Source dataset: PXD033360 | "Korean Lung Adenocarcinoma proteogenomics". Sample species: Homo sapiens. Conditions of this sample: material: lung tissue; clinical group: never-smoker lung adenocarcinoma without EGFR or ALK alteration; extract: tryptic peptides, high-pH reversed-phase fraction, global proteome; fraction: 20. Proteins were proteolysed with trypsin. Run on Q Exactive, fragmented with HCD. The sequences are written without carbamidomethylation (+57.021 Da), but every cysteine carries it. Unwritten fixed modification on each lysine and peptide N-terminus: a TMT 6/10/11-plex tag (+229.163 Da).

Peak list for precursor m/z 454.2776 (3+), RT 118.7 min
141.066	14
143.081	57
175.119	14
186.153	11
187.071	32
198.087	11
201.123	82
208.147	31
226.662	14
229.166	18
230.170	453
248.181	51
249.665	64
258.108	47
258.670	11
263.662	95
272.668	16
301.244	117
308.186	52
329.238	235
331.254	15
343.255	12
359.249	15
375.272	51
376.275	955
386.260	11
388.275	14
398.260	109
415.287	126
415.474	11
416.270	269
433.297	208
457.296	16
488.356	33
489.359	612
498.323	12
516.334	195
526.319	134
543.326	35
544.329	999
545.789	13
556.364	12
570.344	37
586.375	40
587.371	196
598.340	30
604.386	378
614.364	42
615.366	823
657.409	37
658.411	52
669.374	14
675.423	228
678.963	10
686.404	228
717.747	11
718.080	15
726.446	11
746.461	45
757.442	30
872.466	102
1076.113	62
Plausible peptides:
1) VSQAAADLK	99%
PTMs: only the fixed ones
Formula: C54[13C]8H107N13[15N]2O18
Precursor mass error: -1.3 ppm
Matched intensity: 84%
Cleavages seen: 8 of 8
Observed mass: 1359.811 Da
Order not shown by the fragments: none
Fragment assignments:
376.275,y1
489.359,y2
604.386,y3
675.423,y4
746.461,y5
329.238,b1
416.270,b2
544.329,b3
615.366,b4
686.404,b5
757.442,b6
872.466,b7
359.249,y1-NH3
586.375,y3-H2O
657.409,y4-H2O
398.260,b2-H2O
526.319,b3-H2O
598.340,b4-NH3
669.374,b5-NH3
301.244,a1
388.275,a2
516.334,a3
587.371,a4
658.411,a5
143.081,int AA
187.071,int AD
258.108,int AAD
230.170,tag ion